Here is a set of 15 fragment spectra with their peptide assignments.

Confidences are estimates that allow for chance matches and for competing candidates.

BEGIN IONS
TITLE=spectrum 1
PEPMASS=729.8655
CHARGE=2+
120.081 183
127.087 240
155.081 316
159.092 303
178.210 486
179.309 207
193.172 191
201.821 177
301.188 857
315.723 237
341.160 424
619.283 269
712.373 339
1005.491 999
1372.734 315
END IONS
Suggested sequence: GPWIC(cam)LIC(cam)GTPGK [fairly confident]
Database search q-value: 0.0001
Interpreted peaks:
| m/z | ion |
|---|---|
| 301.188 | y3 |
| 619.283 | y6 |
| 1005.491 | y9 |
| 155.081 | b2 |
| 341.160 | b3 |
| 127.087 | a2 |
| 159.092 | immonium W |

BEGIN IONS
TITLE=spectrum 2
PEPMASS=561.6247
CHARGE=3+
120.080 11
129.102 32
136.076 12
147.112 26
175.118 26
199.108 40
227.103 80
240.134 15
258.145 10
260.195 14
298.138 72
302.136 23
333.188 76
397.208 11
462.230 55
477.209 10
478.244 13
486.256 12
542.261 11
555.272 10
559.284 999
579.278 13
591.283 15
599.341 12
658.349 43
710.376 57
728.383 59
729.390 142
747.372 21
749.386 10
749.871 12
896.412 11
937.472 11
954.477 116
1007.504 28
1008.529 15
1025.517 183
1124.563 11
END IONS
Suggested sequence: EKIDLEPEAVPETGR [confident]
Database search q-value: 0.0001
Interpreted peaks:
| m/z | ion |
|---|---|
| 175.118 | y1 |
| 333.188 | y3 |
| 462.230 | y4 |
| 559.284 | y5 |
| 658.349 | y6 |
| 729.390 | y7 |
| 478.244 | y9^2+ |
| 258.145 | b2 |
| 486.256 | b4 |
| 599.341 | b5 |
| 728.383 | b6 |
| 954.477 | b8 |
| 1025.517 | b9 |
| 542.261 | y5-NH3 |
| 937.472 | y9-H2O |
| 240.134 | b2-H2O |
| 710.376 | b6-H2O |
| 1007.504 | b9-H2O |
| 199.108 | int. EP-CO |
| 227.103 | int. EP |
| 298.138 | int. PEA |
| 397.208 | int. PEAV |

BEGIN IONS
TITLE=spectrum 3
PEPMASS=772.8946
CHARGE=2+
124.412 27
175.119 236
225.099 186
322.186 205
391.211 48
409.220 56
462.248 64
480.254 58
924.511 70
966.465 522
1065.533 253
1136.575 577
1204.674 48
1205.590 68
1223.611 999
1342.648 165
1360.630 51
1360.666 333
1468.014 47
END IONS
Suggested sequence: ALHSAVSSLQNFDR [fairly confident]
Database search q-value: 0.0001
Interpreted peaks:
| m/z | ion |
|---|---|
| 175.119 | y1 |
| 966.465 | y8 |
| 1065.533 | y9 |
| 1136.575 | y10 |
| 1223.611 | y11 |
| 1360.666 | y12 |
| 322.186 | b3 |
| 409.220 | b4 |
| 480.254 | b5 |
| 1205.590 | y11-H2O |
| 1342.648 | y12-H2O |
| 391.211 | b4-H2O |
| 462.248 | b5-H2O |
| 225.099 | int. HS |

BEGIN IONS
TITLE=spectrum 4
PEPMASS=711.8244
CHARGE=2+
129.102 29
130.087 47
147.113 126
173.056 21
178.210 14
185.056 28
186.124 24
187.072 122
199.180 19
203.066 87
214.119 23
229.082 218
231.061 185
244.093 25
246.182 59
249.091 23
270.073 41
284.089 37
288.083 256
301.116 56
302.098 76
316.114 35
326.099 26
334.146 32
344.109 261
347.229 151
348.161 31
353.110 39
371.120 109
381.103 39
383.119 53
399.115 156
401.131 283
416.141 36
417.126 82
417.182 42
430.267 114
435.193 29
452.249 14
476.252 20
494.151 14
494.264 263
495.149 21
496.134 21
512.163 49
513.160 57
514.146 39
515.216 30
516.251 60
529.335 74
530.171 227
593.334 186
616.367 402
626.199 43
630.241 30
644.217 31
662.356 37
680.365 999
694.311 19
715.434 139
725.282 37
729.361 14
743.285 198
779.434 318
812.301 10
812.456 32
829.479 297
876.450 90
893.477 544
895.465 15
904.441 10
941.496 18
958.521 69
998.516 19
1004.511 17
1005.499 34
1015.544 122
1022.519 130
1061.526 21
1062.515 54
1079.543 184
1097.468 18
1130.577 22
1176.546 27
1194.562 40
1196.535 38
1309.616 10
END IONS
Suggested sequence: (ac)-ADDGENVSVM(ox)TVK [confident]
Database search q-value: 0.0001
Interpreted peaks:
| m/z | ion |
|---|---|
| 147.113 | y1 |
| 246.182 | y2 |
| 347.229 | y3 |
| 494.264 | y4 |
| 593.334 | y5 |
| 680.365 | y6 |
| 779.434 | y7 |
| 893.477 | y8 |
| 1022.519 | y9 |
| 1079.543 | y10 |
| 1194.562 | y11 |
| 229.082 | b2 |
| 344.109 | b3 |
| 401.131 | b4 |
| 530.171 | b5 |
| 644.217 | b6 |
| 743.285 | b7 |
| 129.102 | y1-H2O |
| 130.087 | y1-NH3 |
| 430.267 | y4-CH4SO |
| 476.252 | y4-H2O |
| 529.335 | y5-CH4SO |
| 616.367 | y6-CH4SO |
| 662.356 | y6-H2O |
| 715.434 | y7-CH4SO |
| 829.479 | y8-CH4SO |
| 876.450 | y8-NH3 |
| 958.521 | y9-CH4SO |
| 1004.511 | y9-H2O |
| 1005.499 | y9-NH3 |
| 1015.544 | y10-CH4SO |
| 1061.526 | y10-H2O |
| 1062.515 | y10-NH3 |
| 1130.577 | y11-CH4SO |
| 326.099 | b3-H2O |
| 383.119 | b4-H2O |
| 512.163 | b5-H2O |
| 812.301 | b8-H2O |
| 316.114 | a3 |
| 173.056 | int. DG |
| 186.124 | int. NV-CO |
| 187.072 | int. GE |
| 203.066 | int. DD-CO |
| 214.119 | int. NV |
| 231.061 | int. DD |
| 244.093 | int. EN |
| 249.091 | int. M(ox)T |
| 284.089 | int. DGE-H2O |
| 288.083 | int. DDG |
| 301.116 | int. GEN |
| 302.098 | int. DGE |
| 334.146 | int. SVM(ox) |
| 348.161 | int. VM(ox)T |
| 416.141 | int. DGEN |
| 417.126 | int. DDGE |
| 435.193 | int. SVM(ox)T |

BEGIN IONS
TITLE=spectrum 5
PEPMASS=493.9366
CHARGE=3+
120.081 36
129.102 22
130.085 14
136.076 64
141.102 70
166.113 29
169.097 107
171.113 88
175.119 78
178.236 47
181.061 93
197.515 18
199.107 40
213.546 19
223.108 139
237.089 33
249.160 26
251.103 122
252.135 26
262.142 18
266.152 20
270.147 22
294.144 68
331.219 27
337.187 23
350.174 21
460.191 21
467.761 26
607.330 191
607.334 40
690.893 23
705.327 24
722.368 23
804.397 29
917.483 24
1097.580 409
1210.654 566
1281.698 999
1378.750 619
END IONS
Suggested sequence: TPALYLVDFERR [confident]
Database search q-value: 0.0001
Interpreted peaks:
| m/z | ion |
|---|---|
| 175.119 | y1 |
| 331.219 | y2 |
| 166.113 | y2^2+ |
| 607.330 | y4 |
| 722.368 | y5 |
| 467.761 | y7^2+ |
| 1097.580 | y8 |
| 1210.654 | y9 |
| 1281.698 | y10 |
| 1378.750 | y11 |
| 199.107 | b2 |
| 270.147 | b3 |
| 705.327 | y5-NH3 |
| 804.397 | y6-NH3 |
| 917.483 | y7-NH3 |
| 252.135 | b3-H2O |
| 171.113 | a2 |
| 141.102 | int. PA-CO |
| 169.097 | int. PA |
| 120.081 | immonium F |
| 136.076 | immonium Y |

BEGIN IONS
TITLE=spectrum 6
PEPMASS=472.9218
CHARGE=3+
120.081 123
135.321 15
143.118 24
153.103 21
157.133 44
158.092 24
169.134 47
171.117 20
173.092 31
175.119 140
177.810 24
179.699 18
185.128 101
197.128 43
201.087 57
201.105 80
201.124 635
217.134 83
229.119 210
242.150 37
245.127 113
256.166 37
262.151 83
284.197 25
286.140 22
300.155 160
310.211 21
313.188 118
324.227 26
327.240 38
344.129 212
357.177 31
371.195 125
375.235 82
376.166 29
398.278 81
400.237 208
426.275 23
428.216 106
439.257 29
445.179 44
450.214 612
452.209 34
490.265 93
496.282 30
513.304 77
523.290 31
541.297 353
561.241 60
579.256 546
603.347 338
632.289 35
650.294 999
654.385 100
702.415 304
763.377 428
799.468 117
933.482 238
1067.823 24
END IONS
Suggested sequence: DLAALGIIAEGMSR [confident]
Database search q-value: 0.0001
Interpreted peaks:
| m/z | ion |
|---|---|
| 175.119 | y1 |
| 262.151 | y2 |
| 450.214 | y4 |
| 579.256 | y5 |
| 650.294 | y6 |
| 763.377 | y7 |
| 933.482 | y9 |
| 229.119 | b2 |
| 300.155 | b3 |
| 371.195 | b4 |
| 541.297 | b6 |
| 654.385 | b7 |
| 158.092 | y1-NH3 |
| 245.127 | y2-NH3 |
| 376.166 | y3-NH3 |
| 561.241 | y5-H2O |
| 523.290 | b6-H2O |
| 201.124 | a2 |
| 513.304 | a6 |
| 157.133 | int. LA-CO |
| 173.092 | int. AE-CO |
| 185.128 | int. LA |
| 201.087 | int. AE |
| 242.150 | int. ALG |
| 256.166 | int. LAA |
| 284.197 | int. LGI |
| 313.188 | int. AALG |

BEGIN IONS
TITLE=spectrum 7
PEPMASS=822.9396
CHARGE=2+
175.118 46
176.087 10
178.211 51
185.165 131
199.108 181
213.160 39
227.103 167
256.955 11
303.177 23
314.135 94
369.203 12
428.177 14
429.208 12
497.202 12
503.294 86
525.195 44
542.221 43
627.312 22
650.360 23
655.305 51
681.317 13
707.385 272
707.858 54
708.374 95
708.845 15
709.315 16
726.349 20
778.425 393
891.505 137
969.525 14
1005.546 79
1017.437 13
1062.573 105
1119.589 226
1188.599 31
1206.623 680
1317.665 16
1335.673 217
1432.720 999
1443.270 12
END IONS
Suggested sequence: VIPESGGNLAGFSIQR [confident]
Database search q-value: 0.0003
Interpreted peaks:
| m/z | ion |
|---|---|
| 175.118 | y1 |
| 303.177 | y2 |
| 503.294 | y4 |
| 650.360 | y5 |
| 707.385 | y6 |
| 778.425 | y7 |
| 891.505 | y8 |
| 1005.546 | y9 |
| 1062.573 | y10 |
| 1119.589 | y11 |
| 1206.623 | y12 |
| 1335.673 | y13 |
| 1432.720 | y14 |
| 213.160 | b2 |
| 1188.599 | y12-H2O |
| 1317.665 | y13-H2O |
| 707.858 | y14-H2O^2+ |
| 185.165 | a2 |
| 199.108 | int. PE-CO |
| 227.103 | int. PE |
| 314.135 | int. PES |
| 428.177 | int. PESGG |
| 542.221 | int. PESGGN |

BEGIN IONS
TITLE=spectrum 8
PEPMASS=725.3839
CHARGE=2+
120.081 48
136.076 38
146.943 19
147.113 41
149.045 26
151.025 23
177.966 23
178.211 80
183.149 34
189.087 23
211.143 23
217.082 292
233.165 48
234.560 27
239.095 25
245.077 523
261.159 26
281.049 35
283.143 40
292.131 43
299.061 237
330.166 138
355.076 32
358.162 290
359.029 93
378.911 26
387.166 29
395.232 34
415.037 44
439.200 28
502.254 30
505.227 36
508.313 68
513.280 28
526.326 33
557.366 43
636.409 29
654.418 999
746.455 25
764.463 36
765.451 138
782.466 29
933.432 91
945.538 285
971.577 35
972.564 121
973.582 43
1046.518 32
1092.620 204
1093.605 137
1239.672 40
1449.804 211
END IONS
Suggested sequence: DEIFYQPPSLIK [confident]
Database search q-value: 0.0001
Interpreted peaks:
| m/z | ion |
|---|---|
| 147.113 | y1 |
| 557.366 | y5 |
| 654.418 | y6 |
| 945.538 | y8 |
| 1092.620 | y9 |
| 245.077 | b2 |
| 358.162 | b3 |
| 505.227 | b4 |
| 636.409 | y6-H2O |
| 764.463 | y7-H2O |
| 765.451 | y7-NH3 |
| 217.082 | a2 |
| 330.166 | a3 |
| 233.165 | int. IF-CO |
| 261.159 | int. IF |
| 292.131 | int. YQ |
| 439.200 | int. FYQ |
| 508.313 | int. PPSLI |
| 120.081 | immonium F |
| 136.076 | immonium Y |

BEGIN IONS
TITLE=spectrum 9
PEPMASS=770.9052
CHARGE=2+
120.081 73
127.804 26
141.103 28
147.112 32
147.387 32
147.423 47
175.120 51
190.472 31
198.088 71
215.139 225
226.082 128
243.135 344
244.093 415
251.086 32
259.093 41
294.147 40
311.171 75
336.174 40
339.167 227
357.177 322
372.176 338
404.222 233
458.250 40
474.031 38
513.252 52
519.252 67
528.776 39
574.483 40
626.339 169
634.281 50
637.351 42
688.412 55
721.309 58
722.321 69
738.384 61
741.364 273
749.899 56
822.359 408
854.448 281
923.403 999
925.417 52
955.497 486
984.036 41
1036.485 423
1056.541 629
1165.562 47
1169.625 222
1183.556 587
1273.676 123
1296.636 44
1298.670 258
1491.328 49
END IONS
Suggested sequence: LEELTTLDLSHNR [confident]
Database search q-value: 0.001
Interpreted peaks:
| m/z | ion |
|---|---|
| 175.120 | y1 |
| 513.252 | y4 |
| 626.339 | y5 |
| 741.364 | y6 |
| 854.448 | y7 |
| 955.497 | y8 |
| 1056.541 | y9 |
| 528.776 | y9^2+ |
| 1169.625 | y10 |
| 1298.670 | y11 |
| 243.135 | b2 |
| 372.176 | b3 |
| 215.139 | a2 |

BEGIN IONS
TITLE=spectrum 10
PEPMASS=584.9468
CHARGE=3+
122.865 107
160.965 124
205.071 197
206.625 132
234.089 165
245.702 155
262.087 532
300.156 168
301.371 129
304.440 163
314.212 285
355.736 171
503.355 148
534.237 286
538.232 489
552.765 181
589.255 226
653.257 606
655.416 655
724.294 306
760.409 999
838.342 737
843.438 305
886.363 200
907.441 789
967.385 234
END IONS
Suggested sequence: KKVEAVMENADM(ox)SER [fairly confident]
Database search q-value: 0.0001
Interpreted peaks:
| m/z | ion |
|---|---|
| 538.232 | y4 |
| 653.257 | y5 |
| 724.294 | y6 |
| 838.342 | y7 |
| 967.385 | y8 |
| 655.416 | b6 |
| 300.156 | int. VEA |

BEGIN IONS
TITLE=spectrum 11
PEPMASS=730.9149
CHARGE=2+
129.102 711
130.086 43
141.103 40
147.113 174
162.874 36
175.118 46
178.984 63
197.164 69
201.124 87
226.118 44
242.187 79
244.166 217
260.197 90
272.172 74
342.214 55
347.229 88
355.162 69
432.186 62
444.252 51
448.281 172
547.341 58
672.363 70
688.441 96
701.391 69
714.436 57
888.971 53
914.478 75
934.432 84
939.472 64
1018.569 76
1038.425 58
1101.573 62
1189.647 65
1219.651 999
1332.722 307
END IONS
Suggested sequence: KISDLDIEVTSLK [confident]
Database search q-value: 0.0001
Interpreted peaks:
| m/z | ion |
|---|---|
| 147.113 | y1 |
| 260.197 | y2 |
| 347.229 | y3 |
| 448.281 | y4 |
| 547.341 | y5 |
| 1219.651 | y11 |
| 1332.722 | y12 |
| 242.187 | b2 |
| 444.252 | b4 |
| 672.363 | b6 |
| 914.478 | b8 |
| 129.102 | y1-H2O |
| 130.086 | y1-NH3 |
| 201.124 | int. IS |

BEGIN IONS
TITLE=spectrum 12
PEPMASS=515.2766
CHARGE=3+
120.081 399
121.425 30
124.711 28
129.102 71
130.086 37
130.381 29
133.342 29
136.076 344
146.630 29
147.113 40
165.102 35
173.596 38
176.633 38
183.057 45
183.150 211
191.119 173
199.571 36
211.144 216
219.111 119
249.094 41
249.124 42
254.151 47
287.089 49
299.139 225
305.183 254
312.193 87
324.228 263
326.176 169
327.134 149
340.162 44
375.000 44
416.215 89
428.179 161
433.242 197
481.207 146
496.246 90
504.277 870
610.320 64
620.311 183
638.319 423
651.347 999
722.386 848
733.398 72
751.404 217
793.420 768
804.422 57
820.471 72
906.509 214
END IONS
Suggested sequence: YYTPLLAAFAQSAK [confident]
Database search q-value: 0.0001
Interpreted peaks:
| m/z | ion |
|---|---|
| 147.113 | y1 |
| 305.183 | y3 |
| 433.242 | y4 |
| 504.277 | y5 |
| 651.347 | y6 |
| 326.176 | y6^2+ |
| 722.386 | y7 |
| 793.420 | y8 |
| 906.509 | y9 |
| 327.134 | b2 |
| 428.179 | b3 |
| 638.319 | b5 |
| 751.404 | b6 |
| 129.102 | y1-H2O |
| 130.086 | y1-NH3 |
| 416.215 | y4-NH3 |
| 620.311 | b5-H2O |
| 733.398 | b6-H2O |
| 804.422 | b7-H2O |
| 299.139 | a2 |
| 610.320 | a5 |
| 183.150 | int. PL-CO |
| 191.119 | int. AF-CO |
| 211.144 | int. PL |
| 219.111 | int. AF |
| 312.193 | int. TPL |
| 324.228 | int. PLL |
| 120.081 | immonium F |
| 136.076 | immonium Y |

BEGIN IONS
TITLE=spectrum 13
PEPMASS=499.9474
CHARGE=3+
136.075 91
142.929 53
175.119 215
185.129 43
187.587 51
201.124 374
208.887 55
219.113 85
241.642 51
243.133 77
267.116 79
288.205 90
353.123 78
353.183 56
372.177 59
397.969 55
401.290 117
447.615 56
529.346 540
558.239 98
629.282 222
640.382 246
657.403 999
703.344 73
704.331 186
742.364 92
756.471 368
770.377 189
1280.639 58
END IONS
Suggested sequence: LEEADALVQQLLR [confident]
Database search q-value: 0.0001
Interpreted peaks:
| m/z | ion |
|---|---|
| 175.119 | y1 |
| 288.205 | y2 |
| 401.290 | y3 |
| 529.346 | y4 |
| 657.403 | y5 |
| 756.471 | y6 |
| 243.133 | b2 |
| 372.177 | b3 |
| 558.239 | b5 |
| 629.282 | b6 |
| 742.364 | b7 |
| 640.382 | y5-NH3 |
| 185.129 | int. AL |

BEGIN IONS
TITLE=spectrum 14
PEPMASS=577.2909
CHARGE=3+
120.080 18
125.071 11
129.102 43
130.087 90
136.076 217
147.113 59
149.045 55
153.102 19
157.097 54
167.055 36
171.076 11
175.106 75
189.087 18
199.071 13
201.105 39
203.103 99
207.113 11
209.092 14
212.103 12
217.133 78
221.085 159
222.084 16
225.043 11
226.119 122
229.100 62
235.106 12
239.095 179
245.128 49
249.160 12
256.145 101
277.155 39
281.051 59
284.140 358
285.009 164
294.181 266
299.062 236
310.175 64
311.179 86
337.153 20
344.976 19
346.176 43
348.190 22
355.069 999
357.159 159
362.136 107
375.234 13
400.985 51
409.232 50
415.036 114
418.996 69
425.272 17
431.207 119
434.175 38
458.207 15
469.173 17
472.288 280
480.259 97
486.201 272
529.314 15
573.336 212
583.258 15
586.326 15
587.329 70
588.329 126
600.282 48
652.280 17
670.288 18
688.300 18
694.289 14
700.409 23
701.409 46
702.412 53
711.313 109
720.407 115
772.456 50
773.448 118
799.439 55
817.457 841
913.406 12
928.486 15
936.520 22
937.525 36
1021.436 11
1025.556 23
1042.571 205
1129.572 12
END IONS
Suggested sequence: TTPMQEPQPFTPISR [confident]
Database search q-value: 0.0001
Interpreted peaks:
| m/z | ion |
|---|---|
| 375.234 | y3 |
| 472.288 | y4 |
| 573.336 | y5 |
| 720.407 | y6 |
| 817.457 | y7 |
| 409.232 | y7^2+ |
| 1042.571 | y9 |
| 203.103 | b2 |
| 688.300 | b6 |
| 913.406 | b8 |
| 245.128 | y2-NH3 |
| 799.439 | y7-H2O |
| 928.486 | y8-NH3 |
| 670.288 | b6-H2O |
| 175.106 | a2 |
| 346.176 | int. PFT |
| 357.159 | int. PMQ |
| 458.207 | int. TPMQ |
| 486.201 | int. PMQE |
| 583.258 | int. PMQEP |
| 711.313 | int. PMQEPQ |
| 120.080 | immonium F |

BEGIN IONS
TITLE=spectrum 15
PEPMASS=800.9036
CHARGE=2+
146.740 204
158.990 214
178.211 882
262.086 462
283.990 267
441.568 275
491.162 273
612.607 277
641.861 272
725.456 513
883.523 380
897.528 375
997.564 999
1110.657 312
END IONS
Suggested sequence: TC(cam)NDINSAPIVATPK [fairly confident]
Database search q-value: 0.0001
Interpreted peaks:
| m/z | ion |
|---|---|
| 725.456 | y7 |
| 883.523 | y9 |
| 997.564 | y10 |
| 1110.657 | y11 |
| 262.086 | b2 |
| 491.162 | b4 |

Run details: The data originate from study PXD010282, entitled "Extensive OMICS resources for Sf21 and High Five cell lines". The study's record names Spodoptera frugiperda and Trichoplusia ni. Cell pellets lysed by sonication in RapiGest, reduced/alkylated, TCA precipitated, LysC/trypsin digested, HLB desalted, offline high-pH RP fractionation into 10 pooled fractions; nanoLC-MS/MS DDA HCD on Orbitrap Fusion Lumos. Digestion enzyme: trypsin. These are deconvoluted peaks, so an ion of higher charge, the precursor included, can appear at its 1+ m/z.